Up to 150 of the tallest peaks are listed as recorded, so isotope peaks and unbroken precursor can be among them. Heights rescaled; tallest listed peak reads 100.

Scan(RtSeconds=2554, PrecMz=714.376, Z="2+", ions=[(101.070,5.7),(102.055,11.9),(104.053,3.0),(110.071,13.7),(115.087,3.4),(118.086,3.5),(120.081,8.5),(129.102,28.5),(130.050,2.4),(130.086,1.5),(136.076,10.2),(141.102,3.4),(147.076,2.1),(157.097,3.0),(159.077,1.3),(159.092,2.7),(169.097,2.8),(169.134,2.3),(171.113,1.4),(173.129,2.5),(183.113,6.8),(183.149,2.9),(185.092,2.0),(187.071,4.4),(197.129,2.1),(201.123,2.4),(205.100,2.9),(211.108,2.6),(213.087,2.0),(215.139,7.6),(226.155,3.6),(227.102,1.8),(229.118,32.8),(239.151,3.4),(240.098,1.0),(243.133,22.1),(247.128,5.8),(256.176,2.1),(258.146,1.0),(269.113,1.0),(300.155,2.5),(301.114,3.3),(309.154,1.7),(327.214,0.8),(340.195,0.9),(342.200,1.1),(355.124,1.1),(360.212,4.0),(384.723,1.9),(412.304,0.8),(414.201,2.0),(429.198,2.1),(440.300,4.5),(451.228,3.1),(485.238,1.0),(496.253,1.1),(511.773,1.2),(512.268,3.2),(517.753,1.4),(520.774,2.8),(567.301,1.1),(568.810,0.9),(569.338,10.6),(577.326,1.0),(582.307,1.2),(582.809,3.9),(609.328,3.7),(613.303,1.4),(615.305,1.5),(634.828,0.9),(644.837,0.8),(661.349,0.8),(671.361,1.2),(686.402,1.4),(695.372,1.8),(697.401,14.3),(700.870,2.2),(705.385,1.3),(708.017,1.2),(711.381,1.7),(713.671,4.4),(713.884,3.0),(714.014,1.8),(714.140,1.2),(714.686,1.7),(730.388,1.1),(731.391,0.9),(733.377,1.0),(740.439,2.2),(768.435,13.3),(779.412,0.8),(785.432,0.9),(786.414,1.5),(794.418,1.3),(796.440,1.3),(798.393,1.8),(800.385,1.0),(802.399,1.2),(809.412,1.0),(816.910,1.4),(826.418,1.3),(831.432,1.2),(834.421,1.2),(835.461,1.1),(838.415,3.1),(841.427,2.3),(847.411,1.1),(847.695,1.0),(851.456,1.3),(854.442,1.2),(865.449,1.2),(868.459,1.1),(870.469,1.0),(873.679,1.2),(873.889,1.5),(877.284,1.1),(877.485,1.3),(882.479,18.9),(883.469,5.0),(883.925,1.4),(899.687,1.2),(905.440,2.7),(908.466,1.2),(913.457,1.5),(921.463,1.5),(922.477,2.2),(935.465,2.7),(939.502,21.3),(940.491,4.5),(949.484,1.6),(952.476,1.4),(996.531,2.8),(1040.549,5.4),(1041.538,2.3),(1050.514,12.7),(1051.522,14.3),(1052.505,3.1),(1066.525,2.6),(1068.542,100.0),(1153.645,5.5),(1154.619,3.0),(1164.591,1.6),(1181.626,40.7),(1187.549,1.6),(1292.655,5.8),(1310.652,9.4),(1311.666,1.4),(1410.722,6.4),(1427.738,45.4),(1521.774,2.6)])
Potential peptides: {"VRALEQANGELEV": "99%"}
PTMs: none | Molecular formula: C60H102N18O22 | Monoisotopic mass: 1426.7416 Da | Bond coverage: 11 of 12 | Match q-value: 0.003 | Organism: Mus musculus | Peptide ends: one end was not made by the enzyme | Stretches of unproven order: V1-R2
Annotated peaks:
mz,ion
101.070,Q immonium
102.055,E immonium
118.086,y1
159.077,int GE-CO
187.071,int GE
215.139,int LE-CO
229.118,y2-H2O
239.151,b2-NH3
243.133,int LE
247.128,y2
256.176,b2
300.155,int GEL
301.114,int NGE
327.214,b3
340.195,b6-H2O 2+
342.200,y3-H2O
360.212,y3
384.723,b7 2+
412.304,a4
414.201,int NGEL
429.198,int GELE
440.300,b4
569.338,b5
582.307,b11-H2O 2+
582.809,b11-NH3 2+
697.401,b6
740.439,a7
768.435,b7
865.449,b8-NH3
882.479,b8
922.477,b9-NH3
939.502,b9
1040.549,a10
1050.514,b10-H2O
1051.522,b10-NH3
1068.542,b10
1164.591,b11-NH3
1181.626,b11
1292.655,b12-H2O
1310.652,b12
1311.666,b12 isotope
1427.738,parent

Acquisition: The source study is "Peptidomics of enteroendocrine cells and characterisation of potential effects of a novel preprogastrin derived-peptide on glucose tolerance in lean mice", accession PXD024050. In terms of species, the sample is from Mus musculus. Proteins were digested with trypsin. Note that the instrument was Q Exactive.